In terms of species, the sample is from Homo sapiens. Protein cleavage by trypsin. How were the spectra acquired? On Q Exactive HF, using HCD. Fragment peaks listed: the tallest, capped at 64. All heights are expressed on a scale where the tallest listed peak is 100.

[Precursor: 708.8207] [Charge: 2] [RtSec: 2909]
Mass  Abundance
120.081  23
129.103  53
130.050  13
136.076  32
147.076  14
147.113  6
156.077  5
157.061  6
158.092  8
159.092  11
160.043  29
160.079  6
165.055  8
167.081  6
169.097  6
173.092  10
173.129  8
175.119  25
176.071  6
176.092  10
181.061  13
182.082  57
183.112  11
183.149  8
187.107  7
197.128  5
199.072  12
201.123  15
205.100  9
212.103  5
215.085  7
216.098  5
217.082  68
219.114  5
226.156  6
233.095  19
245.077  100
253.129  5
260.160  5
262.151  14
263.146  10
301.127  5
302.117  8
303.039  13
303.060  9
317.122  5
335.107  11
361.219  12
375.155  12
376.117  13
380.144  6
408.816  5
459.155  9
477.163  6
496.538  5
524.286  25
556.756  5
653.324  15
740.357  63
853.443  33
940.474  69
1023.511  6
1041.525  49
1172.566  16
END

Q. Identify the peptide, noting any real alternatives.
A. DEMTSLSEYVSR
Assignment confidence: 99%

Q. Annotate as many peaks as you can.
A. 136.076 = imm(Y) | 158.092 = y1-NH3 | 169.097 = internal VS-H2O | 173.129 = internal SL-CO | 175.119 = y1 | 183.112 = internal SL-H2O | 187.107 = internal VS | 201.123 = internal SL | 205.100 = internal MT-CO | 215.085 = internal MT-H2O | 217.082 = a2 | 233.095 = internal MT | 245.077 = b2 | 262.151 = y2 | 361.219 = y3 | 376.117 = b3 | 380.144 = internal SEY | 459.155 = b4-H2O | 477.163 = b4 | 524.286 = y4 | 653.324 = y5 | 740.357 = y6 | 853.443 = y7 | 940.474 = y8 | 1023.511 = y9-H2O | 1041.525 = y9 | 1172.566 = y10

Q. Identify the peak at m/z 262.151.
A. Ion: y2. m/z: 262.151. Corresponds to the last 2 residues (SR), charge 1+.

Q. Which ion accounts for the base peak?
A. The peak at m/z 245.077 is the ion b2, which here means the first 2 residues (DE), charge 1+.

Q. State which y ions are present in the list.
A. y1, y2, y3, y4, y5, y6, y7, y8, y9 and y10.